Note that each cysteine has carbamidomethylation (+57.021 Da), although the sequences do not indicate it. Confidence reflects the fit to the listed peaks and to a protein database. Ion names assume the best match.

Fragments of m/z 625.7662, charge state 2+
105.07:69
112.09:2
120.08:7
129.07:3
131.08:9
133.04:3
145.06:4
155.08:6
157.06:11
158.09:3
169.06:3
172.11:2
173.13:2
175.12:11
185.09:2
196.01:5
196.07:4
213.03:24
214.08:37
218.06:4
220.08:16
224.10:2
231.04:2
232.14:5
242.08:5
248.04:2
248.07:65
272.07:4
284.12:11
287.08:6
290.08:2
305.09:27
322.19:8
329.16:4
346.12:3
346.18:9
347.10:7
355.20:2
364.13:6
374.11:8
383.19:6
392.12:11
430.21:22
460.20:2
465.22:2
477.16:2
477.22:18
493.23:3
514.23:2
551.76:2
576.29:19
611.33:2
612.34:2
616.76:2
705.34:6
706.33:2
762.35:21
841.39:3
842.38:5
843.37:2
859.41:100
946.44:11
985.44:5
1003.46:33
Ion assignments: imm(R-17) 112.09 | imm(C(cam)) 133.04 | internal-GS 145.06 | internal-PG 155.08 | y1-17 158.09 | y1 175.12 | internal-SP 185.09 | internal-CG 218.06 | a2 220.08 | y2 232.14 | b2 248.07 | internal-PGE 284.12 | b3-18 287.08 | b3 305.09 | y3-17 329.16 | y3 346.18 | a4 364.13 | b4-18 374.11 | internal-PGEV 383.19 | b4 392.12 | y8^2 430.21 | y4-17 460.20 | y4 477.22 | y10-18^2 493.23 | internal-PGEVM 514.23 | y5 576.29 | precursor-18^2 616.76 | y6 705.34 | y7 762.35 | y8-17 842.38 | y8 859.41 | y9 946.44 | y10-18 985.44 | y10 1003.46
Possible peptides: {"SCGSPGEVMNGR": 0.99}
Mods: only the fixed ones
Precursor mass error: -0.1 ppm
Cleavages seen: 10 of 11
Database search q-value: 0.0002
Order taken from the database: S1-C2

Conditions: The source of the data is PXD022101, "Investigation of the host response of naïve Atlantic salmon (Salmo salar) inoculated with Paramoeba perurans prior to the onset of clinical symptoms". Sample organism: Salmo salar. Serum diluted in Tris/SDS buffer, reduced with DTT, FASP clean-up, iodoacetamide alkylation, trypsin digestion, C18 StageTip desalting; 60 min C18 nanoLC gradient, Q Exactive data-dependent top-12 HCD, label-free. Proteolysis was carried out with trypsin. Recorded with HCD fragmentation (instrument: Q Exactive).